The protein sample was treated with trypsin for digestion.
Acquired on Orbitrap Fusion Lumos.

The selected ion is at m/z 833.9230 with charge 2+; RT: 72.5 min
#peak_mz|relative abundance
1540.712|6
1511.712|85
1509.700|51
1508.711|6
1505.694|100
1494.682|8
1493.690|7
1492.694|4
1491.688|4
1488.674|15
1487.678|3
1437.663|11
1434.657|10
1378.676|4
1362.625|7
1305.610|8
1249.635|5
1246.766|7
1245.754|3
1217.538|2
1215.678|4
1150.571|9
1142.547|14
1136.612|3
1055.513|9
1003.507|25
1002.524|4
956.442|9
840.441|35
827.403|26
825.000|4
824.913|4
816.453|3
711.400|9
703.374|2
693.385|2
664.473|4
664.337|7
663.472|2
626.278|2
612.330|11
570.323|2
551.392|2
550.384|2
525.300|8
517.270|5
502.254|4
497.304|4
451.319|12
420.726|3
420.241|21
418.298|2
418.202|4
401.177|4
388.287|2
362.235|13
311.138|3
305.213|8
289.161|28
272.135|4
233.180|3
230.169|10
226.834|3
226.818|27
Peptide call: (tmtpro)-GYSVEYFVEGGR
Confidence in the match: confident, 99%
Chemical formula: C70[13C]7H112N16[15N]2O23
Error: -0.5 ppm
Intensity explained: 36%
Cleavages seen: 9 of 11
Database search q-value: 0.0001
Measured neutral mass: 1665.831 Da
Order not shown by the fragments: G10-R12
Ions assigned:
272.14 → y3-NH3
289.16 → y3
305.21 → tag ion
362.24 → b1
401.18 → y4-NH3
418.20 → y4
497.30 → a2
517.27 → y5
525.30 → b2
612.33 → b3
664.34 → y6
693.39 → b4-H2O
711.40 → b4
824.91 → parent-H2O^2+
827.40 → y7
840.44 → b5
956.44 → y8
1003.51 → b6
1055.51 → y9
1142.55 → y10
1150.57 → b7
1249.64 → b8
1305.61 → y11
1378.68 → b9